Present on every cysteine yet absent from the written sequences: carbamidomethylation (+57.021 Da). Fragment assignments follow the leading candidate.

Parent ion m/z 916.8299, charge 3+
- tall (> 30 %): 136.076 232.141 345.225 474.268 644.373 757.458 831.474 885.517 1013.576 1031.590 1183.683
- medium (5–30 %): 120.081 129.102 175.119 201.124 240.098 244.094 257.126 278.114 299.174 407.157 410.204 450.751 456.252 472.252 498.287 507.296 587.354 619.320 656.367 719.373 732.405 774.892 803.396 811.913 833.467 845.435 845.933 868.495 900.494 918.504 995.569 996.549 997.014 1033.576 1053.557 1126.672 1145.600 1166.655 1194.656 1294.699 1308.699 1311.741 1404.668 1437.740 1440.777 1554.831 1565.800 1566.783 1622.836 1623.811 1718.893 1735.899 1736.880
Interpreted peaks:
- 175.119: y1
- 232.141: y2
- 345.225: y3
- 474.268: y4
- 587.354: y5
- 644.373: y6
- 757.458: y7
- 885.517: y8
- 1013.576: y9
- 507.296: y9²⁺
- 1183.683: y11
- 1311.741: y12
- 656.367: y12²⁺
- 1440.777: y13
- 1554.831: y14
- 472.252: b5
- 619.320: b6
- 732.405: b7
- 831.474: b8
- 918.504: b9
- 1031.590: b10
- 1194.656: b11
- 1308.699: b12
- 1437.740: b13
- 719.373: b13²⁺
- 1565.800: b14
- 811.913: b15²⁺
- 1735.899: b16
- 868.495: y8-NH3
- 995.569: y9-H2O
- 996.549: y9-NH3
- 498.287: y9-H2O²⁺
- 1166.655: y11-NH3
- 900.494: b9-H2O
- 450.751: b9-H2O²⁺
- 774.892: b14-NH3²⁺
- 803.396: b15-NH3²⁺
- 1718.893: b16-NH3
- 201.124: SI internal
- 244.094: NE internal
- 257.126: QQ internal
- 278.114: YN internal
- 299.174: QGI internal
- 407.157: YNE internal
- 120.081: immonium F
- 136.076: immonium Y
First choice: KGSQAFLVSIYNEQGIQQLGLELGR
How sure: 0.99
Precursor error: +2.6 ppm; Bond coverage: 20 of 24; Protein match: Collagen alpha-1(V) chain (Col5a1, O88207); Position in protein: 110-134

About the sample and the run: The origin of the sample is Mus musculus. Experimental condition: material: primary myoblasts; genotype: floxed control (Tnf flox); time: 2 days differentiation; extract: nuclear protein fraction. Protease: trypsin. The spectra come from Orbitrap Exploris 480, and fragmentation was by HCD.